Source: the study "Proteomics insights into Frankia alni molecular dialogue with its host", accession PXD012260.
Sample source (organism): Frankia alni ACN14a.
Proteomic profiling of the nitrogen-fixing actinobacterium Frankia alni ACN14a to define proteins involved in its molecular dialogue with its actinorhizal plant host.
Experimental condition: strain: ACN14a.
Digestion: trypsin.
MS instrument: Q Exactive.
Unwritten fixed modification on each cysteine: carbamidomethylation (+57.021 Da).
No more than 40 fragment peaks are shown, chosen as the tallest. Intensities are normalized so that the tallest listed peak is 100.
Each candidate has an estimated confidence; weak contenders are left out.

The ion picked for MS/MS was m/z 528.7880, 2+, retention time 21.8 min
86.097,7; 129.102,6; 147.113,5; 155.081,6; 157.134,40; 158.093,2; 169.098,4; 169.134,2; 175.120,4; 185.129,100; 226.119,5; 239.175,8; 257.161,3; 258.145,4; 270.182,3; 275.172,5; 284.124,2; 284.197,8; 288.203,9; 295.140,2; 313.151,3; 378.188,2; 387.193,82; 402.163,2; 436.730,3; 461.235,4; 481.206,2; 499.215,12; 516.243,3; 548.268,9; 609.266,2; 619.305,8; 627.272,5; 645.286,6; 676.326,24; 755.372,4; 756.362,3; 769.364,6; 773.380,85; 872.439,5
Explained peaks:
imm(L/I): 86.10
y1-H2O: 129.10
y1: 147.11
int. PG: 155.08
a2: 157.13
b2: 185.13
int. PGA: 226.12
y2-H2O: 257.16
y2-NH3: 258.15
y2: 275.17
b3: 284.20
int. PGAS: 313.15
y8-H2O²⁺: 378.19
y8²⁺: 387.19
int. SGEQ: 402.16
y9²⁺: 436.73
y4: 461.24
int. PGASGE: 499.22
y5: 548.27
y6: 619.31
y7: 676.33
y8-H2O: 755.37
y8: 773.38
Leading candidate: ALVPGASGEQK, almost certain
Modified residues: none
Formula: C45H77N13O16
Monoisotopic mass: 1055.5611 Da
Mass error: +0.3 ppm
Matched intensity: 86%
Bond coverage: 8 of 10
Taxon: Frankia alni
Precursor neutral mass: 1055.561 Da